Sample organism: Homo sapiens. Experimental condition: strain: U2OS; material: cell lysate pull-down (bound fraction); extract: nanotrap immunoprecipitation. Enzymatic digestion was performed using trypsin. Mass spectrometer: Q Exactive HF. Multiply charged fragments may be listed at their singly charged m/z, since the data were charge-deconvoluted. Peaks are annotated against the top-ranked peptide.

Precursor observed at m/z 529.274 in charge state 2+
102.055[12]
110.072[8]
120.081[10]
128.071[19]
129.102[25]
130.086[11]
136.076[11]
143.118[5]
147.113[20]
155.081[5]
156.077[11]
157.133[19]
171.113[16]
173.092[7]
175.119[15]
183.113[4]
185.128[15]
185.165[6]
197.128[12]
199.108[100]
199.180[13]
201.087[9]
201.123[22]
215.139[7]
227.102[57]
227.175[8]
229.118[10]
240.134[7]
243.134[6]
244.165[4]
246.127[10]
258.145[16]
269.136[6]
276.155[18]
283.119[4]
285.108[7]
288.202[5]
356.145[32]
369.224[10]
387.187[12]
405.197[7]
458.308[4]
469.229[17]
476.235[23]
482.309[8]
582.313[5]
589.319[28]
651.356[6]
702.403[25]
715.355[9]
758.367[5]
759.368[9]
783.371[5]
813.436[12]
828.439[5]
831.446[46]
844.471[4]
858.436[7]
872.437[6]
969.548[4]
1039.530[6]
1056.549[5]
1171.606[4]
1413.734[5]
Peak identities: y1 = 147.113 | y2 = 276.155 | y3 = 405.197 | y4 = 476.235 | y5 = 589.319 | y6 = 702.403 | y7 = 831.446 | b2 = 227.102 | b3 = 356.145 | b4 = 469.229 | b5 = 582.313 | y1-H2O = 129.102 | y1-NH3 = 130.086 | y2-H2O = 258.145 | y3-H2O = 387.187 | y7-H2O = 813.436 | a2 = 199.108 | int(LA-CO) = 157.133 | int(AE-CO) = 173.092 | int(LA) = 185.128 | int(LL-CO) = 199.180 | int(AE) = 201.087 | int(EL-CO) = 215.139 | int(LL) = 227.175 | int(EL) = 243.134 | imm E = 102.055
Best match: (+26)-AEELLAEEK
Conf.: fairly high
Other candidates: nothing close
Theoretical neutral mass: 1056.5339 Da
Intensity explained: 65%
Bond coverage: 7 of 8
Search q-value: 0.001
Source protein: Dynamin-1-like protein (DNM1L, O00429)
Species: Homo sapiens
Residues the ladder does not order: A1-E2